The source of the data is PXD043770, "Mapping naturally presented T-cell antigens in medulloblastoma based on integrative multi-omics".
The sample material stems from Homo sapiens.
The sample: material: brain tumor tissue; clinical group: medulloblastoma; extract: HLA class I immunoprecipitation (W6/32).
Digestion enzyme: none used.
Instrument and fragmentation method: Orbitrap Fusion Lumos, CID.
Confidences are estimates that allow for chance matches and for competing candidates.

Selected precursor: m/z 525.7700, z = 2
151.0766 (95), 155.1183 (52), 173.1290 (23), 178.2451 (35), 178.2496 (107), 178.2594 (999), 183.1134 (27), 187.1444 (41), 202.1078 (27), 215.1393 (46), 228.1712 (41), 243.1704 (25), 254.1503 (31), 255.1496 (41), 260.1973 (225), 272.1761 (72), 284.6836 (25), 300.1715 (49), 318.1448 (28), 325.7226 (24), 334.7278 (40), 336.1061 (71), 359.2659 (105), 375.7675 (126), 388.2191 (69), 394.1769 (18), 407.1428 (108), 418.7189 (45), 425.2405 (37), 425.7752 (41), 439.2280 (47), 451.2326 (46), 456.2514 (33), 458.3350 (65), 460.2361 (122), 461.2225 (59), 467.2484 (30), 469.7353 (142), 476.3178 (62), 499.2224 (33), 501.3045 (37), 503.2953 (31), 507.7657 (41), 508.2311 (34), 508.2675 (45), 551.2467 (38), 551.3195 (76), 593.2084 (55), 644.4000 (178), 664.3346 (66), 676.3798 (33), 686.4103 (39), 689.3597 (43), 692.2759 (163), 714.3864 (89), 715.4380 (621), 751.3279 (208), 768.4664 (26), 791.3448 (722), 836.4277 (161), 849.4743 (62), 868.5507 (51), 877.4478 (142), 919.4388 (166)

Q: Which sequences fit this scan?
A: NMMTDVVKL
Posterior probability: 0.85
Runners-up: something else (0.15)

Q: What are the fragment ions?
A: y2+ +KL 260.1973, y3+ +V 359.2659, y4+ +V 458.3350, b5+ 593.2084, b6+ +V 692.2759, b7+ +V 791.3448, b8+ +K 919.4388, y2-NH3+ 243.1704, y8-NH3++ 460.2361

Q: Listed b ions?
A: b5, b6, b7 and b8.

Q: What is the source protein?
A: Protein diaphanous homolog 3 (DIAPH3, Q9NSV4), residues 283 to 291.

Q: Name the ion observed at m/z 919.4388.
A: For m/z 919.4388, the assignment is b8+: the first 8 residues (NMMTDVVK), charge 1+.